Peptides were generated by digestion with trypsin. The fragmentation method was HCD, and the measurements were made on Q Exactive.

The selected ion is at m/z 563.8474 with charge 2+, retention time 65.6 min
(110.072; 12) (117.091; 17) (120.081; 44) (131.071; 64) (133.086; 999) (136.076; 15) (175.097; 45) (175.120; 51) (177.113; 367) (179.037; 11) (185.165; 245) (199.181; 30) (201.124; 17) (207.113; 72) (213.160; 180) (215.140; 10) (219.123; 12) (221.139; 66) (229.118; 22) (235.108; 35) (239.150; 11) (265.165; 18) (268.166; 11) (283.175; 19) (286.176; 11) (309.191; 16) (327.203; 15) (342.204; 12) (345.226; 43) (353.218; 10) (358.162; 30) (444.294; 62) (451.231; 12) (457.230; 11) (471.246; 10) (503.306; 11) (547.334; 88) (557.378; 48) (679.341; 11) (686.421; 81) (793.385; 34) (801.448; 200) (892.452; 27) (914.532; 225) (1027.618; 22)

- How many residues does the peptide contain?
  Residue count: 10.

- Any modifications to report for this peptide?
  No, none to report.

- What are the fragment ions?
  y1 +R	175.120
y3 +AV	345.226
y4 +V	444.294
y5 +L	557.378
y6 +E	686.421
y7 +D	801.448
y8 +I	914.532
y9 +L	1027.618
b2 +VL	213.160
a2	185.165
int LID	342.204
int IDE	358.162
int DELV	457.230
int LIDE	471.246

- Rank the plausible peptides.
  VLIDELVAVR (firm)